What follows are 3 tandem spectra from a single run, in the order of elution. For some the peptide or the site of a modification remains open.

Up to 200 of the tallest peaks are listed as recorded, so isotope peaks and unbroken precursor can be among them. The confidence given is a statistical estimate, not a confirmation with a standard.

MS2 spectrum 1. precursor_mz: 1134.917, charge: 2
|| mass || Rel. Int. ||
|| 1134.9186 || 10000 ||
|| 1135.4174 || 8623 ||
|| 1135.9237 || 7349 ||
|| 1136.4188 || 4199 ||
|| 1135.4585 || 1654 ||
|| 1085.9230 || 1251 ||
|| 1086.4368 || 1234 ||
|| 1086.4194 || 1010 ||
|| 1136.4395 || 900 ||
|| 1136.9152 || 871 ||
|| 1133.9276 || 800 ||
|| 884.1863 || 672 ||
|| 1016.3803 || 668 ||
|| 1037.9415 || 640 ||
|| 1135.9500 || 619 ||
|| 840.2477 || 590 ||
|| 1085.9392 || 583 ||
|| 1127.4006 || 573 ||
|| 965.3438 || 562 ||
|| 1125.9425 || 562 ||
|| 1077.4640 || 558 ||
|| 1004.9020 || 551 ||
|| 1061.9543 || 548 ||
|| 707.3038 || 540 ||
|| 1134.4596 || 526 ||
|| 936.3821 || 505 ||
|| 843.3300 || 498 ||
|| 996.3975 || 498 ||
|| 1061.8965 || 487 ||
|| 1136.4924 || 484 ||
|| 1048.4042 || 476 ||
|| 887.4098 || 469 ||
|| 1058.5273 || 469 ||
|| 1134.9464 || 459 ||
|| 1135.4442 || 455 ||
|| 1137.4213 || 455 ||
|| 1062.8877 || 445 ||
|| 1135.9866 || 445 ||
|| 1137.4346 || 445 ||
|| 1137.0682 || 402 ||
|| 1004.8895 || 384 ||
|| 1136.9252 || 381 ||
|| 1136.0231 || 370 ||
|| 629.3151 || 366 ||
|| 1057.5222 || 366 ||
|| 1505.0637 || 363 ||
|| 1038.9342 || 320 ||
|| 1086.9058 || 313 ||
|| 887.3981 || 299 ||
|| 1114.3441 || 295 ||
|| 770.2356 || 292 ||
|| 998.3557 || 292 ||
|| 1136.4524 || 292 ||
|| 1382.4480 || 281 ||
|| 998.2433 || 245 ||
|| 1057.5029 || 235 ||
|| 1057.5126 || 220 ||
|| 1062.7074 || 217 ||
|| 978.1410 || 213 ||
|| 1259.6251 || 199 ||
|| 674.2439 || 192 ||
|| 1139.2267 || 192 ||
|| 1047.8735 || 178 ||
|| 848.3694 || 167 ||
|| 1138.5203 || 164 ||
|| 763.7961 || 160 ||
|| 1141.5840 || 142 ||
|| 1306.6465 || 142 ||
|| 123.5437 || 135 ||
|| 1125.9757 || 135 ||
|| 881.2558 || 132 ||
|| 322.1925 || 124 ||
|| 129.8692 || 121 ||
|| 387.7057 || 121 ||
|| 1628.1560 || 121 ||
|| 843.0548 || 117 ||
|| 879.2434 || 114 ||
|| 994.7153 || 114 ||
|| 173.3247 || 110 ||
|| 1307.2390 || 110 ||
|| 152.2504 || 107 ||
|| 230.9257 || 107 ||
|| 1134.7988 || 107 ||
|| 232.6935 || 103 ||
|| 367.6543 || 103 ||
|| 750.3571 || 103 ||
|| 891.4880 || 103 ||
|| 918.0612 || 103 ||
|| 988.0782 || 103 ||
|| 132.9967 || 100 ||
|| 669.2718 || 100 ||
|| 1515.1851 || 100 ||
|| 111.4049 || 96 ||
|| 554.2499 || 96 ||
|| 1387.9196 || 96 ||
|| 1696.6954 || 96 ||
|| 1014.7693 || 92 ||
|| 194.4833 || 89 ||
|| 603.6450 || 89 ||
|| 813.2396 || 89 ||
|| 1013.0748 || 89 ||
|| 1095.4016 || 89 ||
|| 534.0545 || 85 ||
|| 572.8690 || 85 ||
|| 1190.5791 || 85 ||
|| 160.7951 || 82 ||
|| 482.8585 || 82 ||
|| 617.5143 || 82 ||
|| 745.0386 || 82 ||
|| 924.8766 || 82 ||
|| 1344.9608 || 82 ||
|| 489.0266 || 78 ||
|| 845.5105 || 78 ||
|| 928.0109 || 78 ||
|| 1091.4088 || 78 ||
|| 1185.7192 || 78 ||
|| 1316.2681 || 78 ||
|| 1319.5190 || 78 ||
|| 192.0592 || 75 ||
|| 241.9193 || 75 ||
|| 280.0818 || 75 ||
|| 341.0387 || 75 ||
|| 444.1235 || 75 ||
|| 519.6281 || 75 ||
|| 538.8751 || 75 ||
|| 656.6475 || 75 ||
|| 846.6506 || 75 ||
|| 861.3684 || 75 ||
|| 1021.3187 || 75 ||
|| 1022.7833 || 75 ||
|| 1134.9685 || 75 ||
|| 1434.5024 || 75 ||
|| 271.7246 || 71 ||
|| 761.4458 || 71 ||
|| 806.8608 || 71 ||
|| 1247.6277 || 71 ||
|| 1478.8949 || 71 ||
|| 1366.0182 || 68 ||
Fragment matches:
y11: 1382.4480
b5: 629.3151
b7: 887.3981
b9: 1057.5029
b17(2+): 1061.8965
y6-H2O: 770.2356
y9-H3PO4: 1114.3441
p-H3PO4(2+): 1085.9230
p(2+): 1134.9186
p-H3PO4(2+) 13C: 1086.4194
p(2+) 13C: 1135.4174
p(2+) 13C2: 1135.9237
Likeliest peptide: LEKEEEEGIS[Phospho]QES[Phospho]SEEEQ, 0.25 / LEKEEEEGIS[Phospho]QESS[Phospho]EEEQ, 0.20 / LEKEEEEGISQES[Phospho]S[Phospho]EEEQ, 0.10
Neutral mass: 2267.819 Da

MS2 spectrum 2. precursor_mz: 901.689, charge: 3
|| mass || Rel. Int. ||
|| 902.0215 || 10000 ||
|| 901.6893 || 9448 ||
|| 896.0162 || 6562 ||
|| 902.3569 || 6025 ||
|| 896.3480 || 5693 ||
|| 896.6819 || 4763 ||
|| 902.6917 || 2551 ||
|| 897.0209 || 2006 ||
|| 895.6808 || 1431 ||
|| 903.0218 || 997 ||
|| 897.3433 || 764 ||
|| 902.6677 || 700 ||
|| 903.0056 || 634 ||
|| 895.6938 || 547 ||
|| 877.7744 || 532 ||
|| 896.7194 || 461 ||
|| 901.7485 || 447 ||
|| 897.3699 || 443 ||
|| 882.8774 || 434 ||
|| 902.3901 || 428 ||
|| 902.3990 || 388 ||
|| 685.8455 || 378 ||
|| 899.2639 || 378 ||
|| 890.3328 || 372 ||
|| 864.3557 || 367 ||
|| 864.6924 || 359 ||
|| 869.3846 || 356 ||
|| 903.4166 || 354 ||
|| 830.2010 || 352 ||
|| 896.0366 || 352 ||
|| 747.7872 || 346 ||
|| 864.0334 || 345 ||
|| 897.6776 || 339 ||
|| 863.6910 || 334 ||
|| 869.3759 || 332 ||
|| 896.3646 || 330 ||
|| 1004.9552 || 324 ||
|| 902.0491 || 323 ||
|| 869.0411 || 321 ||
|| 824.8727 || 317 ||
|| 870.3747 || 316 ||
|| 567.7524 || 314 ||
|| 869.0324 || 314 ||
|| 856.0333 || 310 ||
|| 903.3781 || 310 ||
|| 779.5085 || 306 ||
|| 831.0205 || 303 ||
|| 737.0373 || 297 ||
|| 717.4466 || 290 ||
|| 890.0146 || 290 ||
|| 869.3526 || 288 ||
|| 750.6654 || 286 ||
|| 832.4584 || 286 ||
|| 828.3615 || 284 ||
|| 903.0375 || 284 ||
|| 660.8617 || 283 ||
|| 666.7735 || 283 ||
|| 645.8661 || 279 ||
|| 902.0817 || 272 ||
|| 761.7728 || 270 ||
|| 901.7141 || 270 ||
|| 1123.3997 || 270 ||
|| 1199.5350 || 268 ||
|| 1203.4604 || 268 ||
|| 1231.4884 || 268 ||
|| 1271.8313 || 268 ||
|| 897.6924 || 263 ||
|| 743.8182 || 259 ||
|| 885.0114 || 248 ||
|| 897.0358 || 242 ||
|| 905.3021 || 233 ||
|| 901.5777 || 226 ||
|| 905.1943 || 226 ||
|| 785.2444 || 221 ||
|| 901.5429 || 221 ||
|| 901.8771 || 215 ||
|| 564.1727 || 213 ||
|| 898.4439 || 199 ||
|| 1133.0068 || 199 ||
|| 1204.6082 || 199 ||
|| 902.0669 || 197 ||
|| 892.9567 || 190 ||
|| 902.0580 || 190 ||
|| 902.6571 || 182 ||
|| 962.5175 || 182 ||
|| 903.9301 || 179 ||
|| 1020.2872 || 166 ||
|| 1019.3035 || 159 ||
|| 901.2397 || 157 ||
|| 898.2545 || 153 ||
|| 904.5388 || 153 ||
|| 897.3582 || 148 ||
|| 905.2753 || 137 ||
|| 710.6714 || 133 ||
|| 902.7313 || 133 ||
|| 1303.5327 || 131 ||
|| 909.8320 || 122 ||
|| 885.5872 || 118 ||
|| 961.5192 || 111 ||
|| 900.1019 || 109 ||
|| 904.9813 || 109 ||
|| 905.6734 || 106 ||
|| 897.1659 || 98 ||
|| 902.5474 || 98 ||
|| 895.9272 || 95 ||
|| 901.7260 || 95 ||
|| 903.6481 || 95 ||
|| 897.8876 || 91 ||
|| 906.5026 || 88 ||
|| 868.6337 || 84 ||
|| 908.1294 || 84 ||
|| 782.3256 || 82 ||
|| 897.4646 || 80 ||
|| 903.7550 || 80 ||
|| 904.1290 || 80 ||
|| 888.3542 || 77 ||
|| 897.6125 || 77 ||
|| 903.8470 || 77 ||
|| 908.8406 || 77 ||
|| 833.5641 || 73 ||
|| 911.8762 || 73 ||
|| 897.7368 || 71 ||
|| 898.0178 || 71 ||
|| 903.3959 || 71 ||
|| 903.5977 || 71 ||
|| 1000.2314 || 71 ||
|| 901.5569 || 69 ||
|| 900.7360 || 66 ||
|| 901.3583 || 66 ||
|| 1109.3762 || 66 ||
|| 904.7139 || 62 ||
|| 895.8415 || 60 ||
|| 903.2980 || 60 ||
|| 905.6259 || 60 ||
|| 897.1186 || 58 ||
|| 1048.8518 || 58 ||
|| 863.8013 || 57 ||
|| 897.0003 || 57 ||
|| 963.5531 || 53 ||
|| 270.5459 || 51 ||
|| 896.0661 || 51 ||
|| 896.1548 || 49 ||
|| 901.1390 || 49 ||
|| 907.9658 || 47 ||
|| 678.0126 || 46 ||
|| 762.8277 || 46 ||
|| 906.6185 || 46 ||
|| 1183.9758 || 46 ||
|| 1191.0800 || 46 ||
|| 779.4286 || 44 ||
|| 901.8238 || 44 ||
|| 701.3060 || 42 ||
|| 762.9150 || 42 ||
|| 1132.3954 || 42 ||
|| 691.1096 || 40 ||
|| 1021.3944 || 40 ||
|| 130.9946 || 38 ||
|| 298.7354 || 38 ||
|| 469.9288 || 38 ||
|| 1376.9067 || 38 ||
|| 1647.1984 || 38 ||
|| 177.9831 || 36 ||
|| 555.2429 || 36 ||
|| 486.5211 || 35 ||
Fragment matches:
y6: 717.4466
y8: 961.5192
y10: 1204.6082
y12(2+): 743.8182
b8: 898.2545
p-H3PO4(3+): 869.0324
p-H2O(3+): 895.6808
p-NH3(3+): 896.0162
p(3+): 901.6893
Likeliest peptide: QNGS[Phospho]NDSDRYS[Phospho]DNEEDSKIELK, 0.30 / QNGSNDS[Phospho]DRYS[Phospho]DNEEDSKIELK, 0.10 / QNGS[Phospho]NDS[Phospho]DRYSDNEEDSKIELK, 0.05 / QNGS[Phospho]NDSDRY[Phospho]SDNEEDSKIELK, 0.05
Neutral mass: 2702.045 Da

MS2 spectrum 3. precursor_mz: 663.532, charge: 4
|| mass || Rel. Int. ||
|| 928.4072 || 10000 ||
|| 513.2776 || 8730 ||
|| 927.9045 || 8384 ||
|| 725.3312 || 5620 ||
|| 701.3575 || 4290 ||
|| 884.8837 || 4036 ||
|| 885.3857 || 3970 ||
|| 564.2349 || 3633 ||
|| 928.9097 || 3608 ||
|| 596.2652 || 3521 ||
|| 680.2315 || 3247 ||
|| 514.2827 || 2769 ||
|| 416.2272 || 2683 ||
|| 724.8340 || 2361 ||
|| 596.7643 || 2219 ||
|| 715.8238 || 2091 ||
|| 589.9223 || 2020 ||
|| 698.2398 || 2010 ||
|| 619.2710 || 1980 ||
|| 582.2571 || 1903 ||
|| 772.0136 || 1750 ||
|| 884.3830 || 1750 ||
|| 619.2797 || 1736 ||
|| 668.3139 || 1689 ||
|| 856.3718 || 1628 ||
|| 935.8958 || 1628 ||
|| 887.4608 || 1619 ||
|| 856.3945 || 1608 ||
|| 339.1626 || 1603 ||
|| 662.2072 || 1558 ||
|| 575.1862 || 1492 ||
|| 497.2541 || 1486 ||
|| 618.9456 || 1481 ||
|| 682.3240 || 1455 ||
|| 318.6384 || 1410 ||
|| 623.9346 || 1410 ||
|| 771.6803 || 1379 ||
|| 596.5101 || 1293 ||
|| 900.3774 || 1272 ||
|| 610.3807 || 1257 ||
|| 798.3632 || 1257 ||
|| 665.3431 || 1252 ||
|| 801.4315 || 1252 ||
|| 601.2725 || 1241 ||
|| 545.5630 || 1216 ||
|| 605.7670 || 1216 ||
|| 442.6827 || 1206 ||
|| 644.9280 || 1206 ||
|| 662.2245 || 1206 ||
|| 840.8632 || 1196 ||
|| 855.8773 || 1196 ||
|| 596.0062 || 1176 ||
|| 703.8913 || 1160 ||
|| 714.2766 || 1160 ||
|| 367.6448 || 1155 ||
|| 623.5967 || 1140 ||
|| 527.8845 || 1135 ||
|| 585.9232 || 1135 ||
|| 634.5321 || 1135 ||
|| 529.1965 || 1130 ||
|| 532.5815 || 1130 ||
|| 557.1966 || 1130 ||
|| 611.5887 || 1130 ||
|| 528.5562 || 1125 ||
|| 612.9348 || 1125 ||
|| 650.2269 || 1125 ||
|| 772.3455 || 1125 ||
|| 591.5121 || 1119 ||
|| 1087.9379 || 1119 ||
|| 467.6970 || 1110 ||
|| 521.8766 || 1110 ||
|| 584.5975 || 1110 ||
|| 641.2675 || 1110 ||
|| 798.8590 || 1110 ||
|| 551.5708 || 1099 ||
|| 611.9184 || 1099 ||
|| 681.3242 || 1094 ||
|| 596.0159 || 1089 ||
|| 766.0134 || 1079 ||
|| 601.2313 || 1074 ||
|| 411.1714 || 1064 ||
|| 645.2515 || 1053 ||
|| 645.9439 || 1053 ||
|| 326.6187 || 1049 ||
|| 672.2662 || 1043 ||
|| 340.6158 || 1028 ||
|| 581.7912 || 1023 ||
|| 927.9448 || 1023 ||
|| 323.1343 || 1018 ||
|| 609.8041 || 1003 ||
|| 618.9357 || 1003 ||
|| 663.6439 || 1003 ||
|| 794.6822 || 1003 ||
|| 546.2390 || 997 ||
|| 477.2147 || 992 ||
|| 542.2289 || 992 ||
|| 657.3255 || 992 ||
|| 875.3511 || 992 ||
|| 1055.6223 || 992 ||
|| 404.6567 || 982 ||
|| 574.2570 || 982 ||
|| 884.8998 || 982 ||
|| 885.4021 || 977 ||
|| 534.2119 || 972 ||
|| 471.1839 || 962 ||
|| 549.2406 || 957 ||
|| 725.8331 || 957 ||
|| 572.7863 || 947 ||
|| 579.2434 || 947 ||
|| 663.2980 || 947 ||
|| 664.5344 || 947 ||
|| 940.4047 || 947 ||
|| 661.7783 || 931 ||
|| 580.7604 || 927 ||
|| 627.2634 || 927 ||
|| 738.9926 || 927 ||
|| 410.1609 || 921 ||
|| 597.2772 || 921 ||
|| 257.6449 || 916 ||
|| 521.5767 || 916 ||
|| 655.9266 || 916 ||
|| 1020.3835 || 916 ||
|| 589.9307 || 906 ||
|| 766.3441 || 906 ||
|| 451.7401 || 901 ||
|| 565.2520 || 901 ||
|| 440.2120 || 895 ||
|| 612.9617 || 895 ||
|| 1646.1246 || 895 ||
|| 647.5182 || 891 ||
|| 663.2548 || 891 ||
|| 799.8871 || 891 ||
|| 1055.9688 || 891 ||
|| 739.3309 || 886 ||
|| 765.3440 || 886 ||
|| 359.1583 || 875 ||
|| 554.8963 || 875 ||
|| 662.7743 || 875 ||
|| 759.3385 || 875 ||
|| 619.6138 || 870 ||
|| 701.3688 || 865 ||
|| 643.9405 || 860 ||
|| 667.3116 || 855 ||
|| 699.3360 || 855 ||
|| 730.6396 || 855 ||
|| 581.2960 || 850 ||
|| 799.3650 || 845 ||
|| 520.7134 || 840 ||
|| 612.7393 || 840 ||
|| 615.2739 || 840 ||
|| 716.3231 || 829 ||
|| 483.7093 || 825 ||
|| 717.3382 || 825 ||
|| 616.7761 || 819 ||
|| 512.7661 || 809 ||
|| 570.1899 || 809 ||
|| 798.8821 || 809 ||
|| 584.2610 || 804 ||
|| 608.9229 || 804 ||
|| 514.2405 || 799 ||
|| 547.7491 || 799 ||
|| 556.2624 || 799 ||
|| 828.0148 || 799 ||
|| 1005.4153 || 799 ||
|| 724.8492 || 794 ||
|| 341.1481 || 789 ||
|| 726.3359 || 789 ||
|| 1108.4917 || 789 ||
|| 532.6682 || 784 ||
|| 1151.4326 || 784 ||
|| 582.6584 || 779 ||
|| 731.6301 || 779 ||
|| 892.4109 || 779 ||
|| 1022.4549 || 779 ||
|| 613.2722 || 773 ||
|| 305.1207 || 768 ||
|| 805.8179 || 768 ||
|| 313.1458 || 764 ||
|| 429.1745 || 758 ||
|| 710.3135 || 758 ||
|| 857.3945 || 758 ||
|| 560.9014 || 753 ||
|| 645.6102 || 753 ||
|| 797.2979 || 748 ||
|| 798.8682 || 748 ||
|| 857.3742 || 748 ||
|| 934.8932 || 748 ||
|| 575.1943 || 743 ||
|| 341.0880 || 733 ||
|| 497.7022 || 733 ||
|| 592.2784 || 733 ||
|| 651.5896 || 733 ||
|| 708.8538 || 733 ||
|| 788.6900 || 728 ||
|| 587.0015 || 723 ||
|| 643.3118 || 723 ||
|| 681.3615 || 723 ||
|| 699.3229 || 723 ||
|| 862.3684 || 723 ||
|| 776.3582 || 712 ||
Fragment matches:
y4: 416.2272
y5: 513.2776
y7: 701.3575
y9: 887.4608
y10(2+): 512.7661
y11(2+): 581.2960
y12(2+): 609.8041
y13(2+): 667.3116
y14(2+): 724.8340
y15(2+): 798.3632
y15(3+): 532.5815
y16(2+): 855.8773
y17(2+): 884.3830
y17(3+): 589.9223
y18(2+): 927.9045
y18(3+): 618.9357
y22(3+): 738.9926
b7: 698.2398
b8: 797.2979
y11-NH3(2+): 572.7863
y14-H2O(2+): 715.8238
b4-H3PO4: 339.1626
b7-H2O: 680.2315
b8-H3PO4: 699.3360
int(PSSS): 359.1583
y5 13C: 514.2827
y18(3+) 13C: 619.2710
y14-H2O(2+) 13C: 716.3231
y22(3+) 13C: 739.3309
y15(2+) 13C: 798.8590
y15(2+) 13C: 798.8682
y15(2+) 13C2: 799.3650
y16(2+) 13C: 856.3718
y18(2+) 13C: 928.4072
y18(2+) 13C2: 928.9097
Likeliest peptide: ATS[Phospho]PSSSVSGDFDDGHHSVSTPGPSR, 0.55 / ATSPS[Phospho]SSVSGDFDDGHHSVSTPGPSR, 0.15 / AT[Phospho]SPSSSVSGDFDDGHHSVSTPGPSR, 0.05 / ATSPSS[Phospho]SVSGDFDDGHHSVSTPGPSR, 0.05
Neutral mass: 2650.099 Da

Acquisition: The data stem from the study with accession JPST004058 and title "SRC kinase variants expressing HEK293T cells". The sample was prepared from Homo sapiens. The sample: strain: HEK293T; material: cell lysate; extract: TiO2 phosphopeptide enrichment; genotype: GFP only (control). The peptides come from proteins digested with trypsin.